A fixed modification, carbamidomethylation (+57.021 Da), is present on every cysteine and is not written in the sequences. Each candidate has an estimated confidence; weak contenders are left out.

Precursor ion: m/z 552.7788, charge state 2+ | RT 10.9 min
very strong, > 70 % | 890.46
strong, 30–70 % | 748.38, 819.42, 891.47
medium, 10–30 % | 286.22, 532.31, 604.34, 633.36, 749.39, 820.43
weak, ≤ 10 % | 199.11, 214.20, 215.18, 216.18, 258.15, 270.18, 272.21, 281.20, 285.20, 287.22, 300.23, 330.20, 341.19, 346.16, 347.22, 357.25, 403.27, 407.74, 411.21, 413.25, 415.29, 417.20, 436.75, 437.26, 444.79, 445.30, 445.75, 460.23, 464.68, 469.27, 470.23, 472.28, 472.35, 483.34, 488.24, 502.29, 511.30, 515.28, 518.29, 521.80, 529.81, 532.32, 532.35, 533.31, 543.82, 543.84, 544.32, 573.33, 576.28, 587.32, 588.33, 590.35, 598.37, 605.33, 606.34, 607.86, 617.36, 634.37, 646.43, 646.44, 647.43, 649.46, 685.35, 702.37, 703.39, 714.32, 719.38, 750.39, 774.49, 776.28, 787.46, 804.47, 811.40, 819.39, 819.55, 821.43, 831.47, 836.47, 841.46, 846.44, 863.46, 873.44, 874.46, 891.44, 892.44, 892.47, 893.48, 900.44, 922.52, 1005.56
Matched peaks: 215.18 (b2) | 258.15 (a3) | 272.21 (y2-H2O) | 286.22 (b3) | 357.25 (b4) | 403.27 (y3) | 445.75 (y8++) | 472.35 (b5) | 502.29 (y9++) | 532.31 (y4) | 543.84 (p-H2O++) | 573.33 (b6) | 633.36 (y5) | 634.37 (y5 M+1) | 748.38 (y6) | 749.39 (y6 M+1) | 819.42 (y7) | 873.44 (y8-NH3) | 874.46 (y8-NH3 M+1) | 890.46 (y8) | 891.44 (y8 M+1)
ID: TLAADTEIDR
Estimated probability: 99%
Mods: none
Formula: C45H77N13O19
Precursor mass error: -2.6 ppm
Intensity explained: 55%
Backbone bonds with an ion: 7 of 9
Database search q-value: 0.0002
Protein: Aspartyl aminopeptidase 4 (APE4, P38821)
Protein positions: 286-295
Species: Saccharomyces cerevisiae
Precursor neutral mass: 1103.543 Da

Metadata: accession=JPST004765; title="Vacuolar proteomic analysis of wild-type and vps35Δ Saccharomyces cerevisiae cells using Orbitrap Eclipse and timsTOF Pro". organism=Saccharomyces cerevisiae. Experimental condition: strain: BY4741; material: isolated vacuoles; genotype: wild type; time: stationary phase. The sample was digested using trypsin. Low-resolution MS/MS; allow 0.5 m/z on fragment masses.